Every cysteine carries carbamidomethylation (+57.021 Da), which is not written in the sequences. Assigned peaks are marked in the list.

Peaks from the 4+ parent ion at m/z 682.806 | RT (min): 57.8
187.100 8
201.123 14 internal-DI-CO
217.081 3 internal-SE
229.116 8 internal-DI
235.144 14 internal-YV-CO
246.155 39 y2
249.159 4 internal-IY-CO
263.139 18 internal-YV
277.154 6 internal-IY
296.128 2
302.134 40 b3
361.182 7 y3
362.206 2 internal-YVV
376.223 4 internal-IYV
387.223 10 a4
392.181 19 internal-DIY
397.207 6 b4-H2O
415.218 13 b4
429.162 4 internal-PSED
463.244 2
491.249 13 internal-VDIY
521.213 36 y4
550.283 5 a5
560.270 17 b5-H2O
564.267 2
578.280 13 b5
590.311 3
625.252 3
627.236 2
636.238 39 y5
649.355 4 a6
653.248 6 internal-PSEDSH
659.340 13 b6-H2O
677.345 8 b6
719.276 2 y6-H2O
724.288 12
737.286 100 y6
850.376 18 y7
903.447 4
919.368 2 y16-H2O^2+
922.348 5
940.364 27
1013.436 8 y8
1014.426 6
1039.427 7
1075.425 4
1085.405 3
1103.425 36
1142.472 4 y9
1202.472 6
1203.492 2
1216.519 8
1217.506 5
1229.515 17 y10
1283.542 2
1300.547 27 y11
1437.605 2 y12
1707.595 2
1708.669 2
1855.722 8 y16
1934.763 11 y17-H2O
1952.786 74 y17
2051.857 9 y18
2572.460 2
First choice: SVDIYVVPSEDSHASEYITDCDAR - 99%
Calculated monoisotopic mass: 2727.1970 Da; Backbone bonds with an ion: 17 of 23; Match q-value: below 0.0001; Protein match: Probable Xaa-Pro aminopeptidase P (SMACR_08089, A0A8S8ZKU6)

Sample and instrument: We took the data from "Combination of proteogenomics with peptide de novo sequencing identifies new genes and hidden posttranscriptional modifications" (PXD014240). The sample derives from Sordaria macrospora. Sample conditions: strain: R19027 (wild type); genotype: wild type; genome: PRJNA391581; material: mycelium; time: 7 days; medium: BMM liquid medium; method: trypsin digestion, pH 8. For digestion, trypsin was used.